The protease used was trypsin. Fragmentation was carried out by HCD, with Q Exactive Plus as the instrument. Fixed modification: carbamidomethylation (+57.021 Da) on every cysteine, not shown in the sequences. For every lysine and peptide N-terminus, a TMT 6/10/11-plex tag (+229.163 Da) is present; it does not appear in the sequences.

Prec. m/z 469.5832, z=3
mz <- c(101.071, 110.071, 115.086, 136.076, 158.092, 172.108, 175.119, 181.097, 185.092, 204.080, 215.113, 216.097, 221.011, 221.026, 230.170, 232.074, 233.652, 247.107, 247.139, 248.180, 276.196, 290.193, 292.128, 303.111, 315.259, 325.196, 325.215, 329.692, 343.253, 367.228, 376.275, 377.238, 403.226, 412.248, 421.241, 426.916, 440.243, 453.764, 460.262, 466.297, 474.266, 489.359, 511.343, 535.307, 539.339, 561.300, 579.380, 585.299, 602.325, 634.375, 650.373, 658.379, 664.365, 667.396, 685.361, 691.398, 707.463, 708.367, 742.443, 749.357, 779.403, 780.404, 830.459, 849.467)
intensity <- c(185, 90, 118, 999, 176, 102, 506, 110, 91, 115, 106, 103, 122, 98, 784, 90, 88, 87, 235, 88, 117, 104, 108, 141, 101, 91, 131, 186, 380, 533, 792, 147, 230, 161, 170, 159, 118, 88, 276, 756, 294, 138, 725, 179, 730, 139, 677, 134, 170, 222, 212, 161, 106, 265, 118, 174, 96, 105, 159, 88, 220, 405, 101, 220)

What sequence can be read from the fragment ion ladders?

The precursor at m/z 469.5832, charge 3+, has a neutral mass of 1405.728 Da.

Take water plus a proton (19.018) as the start and read the y series from the C-terminus:
y1 175.119: +156.101 = R
y3 403.226: +228.107 = a gap (could be D + L/I, or E + V, or M + P, in either order)
y4 474.266: +71.040 = A
y5 602.325: +128.059 = Q
y6 749.357: +147.032 = M(+15.99)
MH+ - last y ion: 657.38 = an unassigned stretch

b ions in order from the N-terminus, measured from a proton (1.007):
b1 343.253: +342.246 = L/I with the terminal +229.16
b3 511.343: +168.090 = a gap (could be A + P, in either order)
b4 658.379: +147.036 = M(+15.99)

These steps get as far as L<gap 168.090>M[Oxidation]M[Oxidation]QA<gap 228.107>R, leaving the gaps open. L is written for L/I.

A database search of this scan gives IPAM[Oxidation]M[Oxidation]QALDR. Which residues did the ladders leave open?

168.090: PA, 168.090 by calculation
228.107: LD, 228.111 by calculation
Calculated mass 1405.726 Da; observed 1405.728 Da.

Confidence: confident
Peaks accounted for: imm Q (101.07), y1-NH3 (158.09), y1 (175.12), cleaved tag (230.17), a1 (315.26), b1 (343.25), y3 (403.23), y4 (474.27), b3 (511.34), y5-NH3 (585.30), y5 (602.33), b4 (658.38), y6-CH4SO (685.36), y6 (749.36)
Probable second peptide in the scan: HVLYQYK (3+, m/z 470.28): y1 (376.28), b2 (466.30), y2 (539.34), b3 (579.38), y3 (667.40), b4 (742.44), y4 (830.46)